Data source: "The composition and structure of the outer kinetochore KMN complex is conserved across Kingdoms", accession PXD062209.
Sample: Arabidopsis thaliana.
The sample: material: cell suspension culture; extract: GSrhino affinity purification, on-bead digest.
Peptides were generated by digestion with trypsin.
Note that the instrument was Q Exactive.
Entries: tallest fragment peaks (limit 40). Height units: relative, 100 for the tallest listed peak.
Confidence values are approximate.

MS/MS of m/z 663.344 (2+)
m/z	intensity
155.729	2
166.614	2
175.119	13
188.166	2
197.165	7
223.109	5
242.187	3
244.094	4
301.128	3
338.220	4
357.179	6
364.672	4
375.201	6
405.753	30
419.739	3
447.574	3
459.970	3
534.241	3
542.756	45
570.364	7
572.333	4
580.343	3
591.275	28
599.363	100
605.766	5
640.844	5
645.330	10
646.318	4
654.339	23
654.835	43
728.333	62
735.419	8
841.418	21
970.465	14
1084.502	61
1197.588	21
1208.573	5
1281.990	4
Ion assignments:
| m/z | ion |
|---|---|
| 175.119 | y1 +R |
| 375.201 | y3 +AE |
| 591.275 | y5 +SE |
| 728.333 | y6 +H |
| 364.672 | y6^2 |
| 841.418 | y7 +I |
| 970.465 | y8 +E |
| 1084.502 | y9 +N |
| 542.756 | y9^2 |
| 1197.588 | y10 +I |
| 242.187 | b2 +KI |
| 735.419 | b6 |
| 534.241 | y9-NH3^2 |
| 338.220 | b3-H2O |
| 580.343 | b5-H2O |
| 654.339 | precursor-H2O^2 |
| 654.835 | precursor-NH3^2 |
| 244.094 | internal NE |
| 357.179 | internal INE |
Putative peptide: KINEIHSEAER [confident, 99%]
Modifications: none
Elemental formula: C55H92N18O20
Theoretical neutral mass: 1324.6735 Da
Explained intensity: 65%
Bonds covered: 8 of 10